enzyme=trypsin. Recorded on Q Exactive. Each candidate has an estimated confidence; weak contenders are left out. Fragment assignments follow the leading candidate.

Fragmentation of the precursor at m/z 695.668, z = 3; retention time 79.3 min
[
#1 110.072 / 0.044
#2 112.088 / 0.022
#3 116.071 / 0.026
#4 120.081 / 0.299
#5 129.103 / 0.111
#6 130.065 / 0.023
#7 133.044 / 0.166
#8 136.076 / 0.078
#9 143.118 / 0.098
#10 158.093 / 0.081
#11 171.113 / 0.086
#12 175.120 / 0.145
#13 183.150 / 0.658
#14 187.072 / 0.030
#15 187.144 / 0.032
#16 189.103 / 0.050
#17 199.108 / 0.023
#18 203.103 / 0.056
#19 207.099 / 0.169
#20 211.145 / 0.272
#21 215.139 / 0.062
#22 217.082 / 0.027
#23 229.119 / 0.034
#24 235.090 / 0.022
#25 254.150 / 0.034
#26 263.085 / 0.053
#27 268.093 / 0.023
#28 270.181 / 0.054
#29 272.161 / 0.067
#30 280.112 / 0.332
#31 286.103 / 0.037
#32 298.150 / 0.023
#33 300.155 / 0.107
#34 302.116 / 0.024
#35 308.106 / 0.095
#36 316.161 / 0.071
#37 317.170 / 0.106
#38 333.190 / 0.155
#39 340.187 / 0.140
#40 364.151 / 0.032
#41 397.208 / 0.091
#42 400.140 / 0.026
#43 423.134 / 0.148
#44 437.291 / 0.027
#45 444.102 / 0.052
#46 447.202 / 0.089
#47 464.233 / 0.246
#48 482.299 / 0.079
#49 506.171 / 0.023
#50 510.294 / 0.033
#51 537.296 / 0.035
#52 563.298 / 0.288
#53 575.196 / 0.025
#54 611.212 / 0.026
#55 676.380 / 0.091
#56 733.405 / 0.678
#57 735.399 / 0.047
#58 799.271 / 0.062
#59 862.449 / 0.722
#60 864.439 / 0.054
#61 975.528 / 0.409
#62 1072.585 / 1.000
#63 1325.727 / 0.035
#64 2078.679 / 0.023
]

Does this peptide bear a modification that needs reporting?
Yes. Present: carbamidomethylation on C1.

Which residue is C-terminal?
That is arginine (R).

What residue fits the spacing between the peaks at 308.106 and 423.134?
The gap comes to 115.028. The residue that fits is aspartate (D), residue mass 115.027.

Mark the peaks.
  112.088 immonium R-NH3
  120.081 immonium F
  133.044 a1
  143.118 int(GL-CO)
  158.093 y1-NH3
  171.113 int(GL)
  175.120 y1
  183.150 int(PL-CO)
  187.072 int(EG)
  187.144 int(LT-CO)
  199.108 int(TP)
  211.145 int(PL)
  215.139 int(LT)
  217.082 int(DT)
  254.150 int(GLT-H2O)
  270.181 int(GLV)
  272.161 int(GLT)
  280.112 a2
  300.155 int(LEG)
  308.106 b2
  316.161 y3-NH3
  333.190 y3
  340.187 int(PLE)
  364.151 int(FDT)
  397.208 int(PLEG)
  423.134 b3
  447.202 y4-NH3
  464.233 y4
  506.171 b4-H2O
  510.294 int(PLEGL)
  563.298 y5
  611.212 b5
  676.380 y6
  733.405 y7
  799.271 b7
  862.449 y8
  975.528 y9
  1072.585 y10
  1325.727 y13-H2O

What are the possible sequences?
1. C(cam)FDTSMGLTPLEGLVMGTR: 0.99

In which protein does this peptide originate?
Acetate kinase (ackA, A0AA87TG05, Treponema medium), residues 223 to 241.

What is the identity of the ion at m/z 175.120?
m/z 175.120 is due to y1, that is, the last residue (R), charge 1+.

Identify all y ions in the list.
y1, y3, y4, y5, y6, y7, y8, y9 and y10.

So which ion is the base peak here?
m/z 1072.585 is y10: the last 10 residues (PLEGLVMGTR), charge 1+.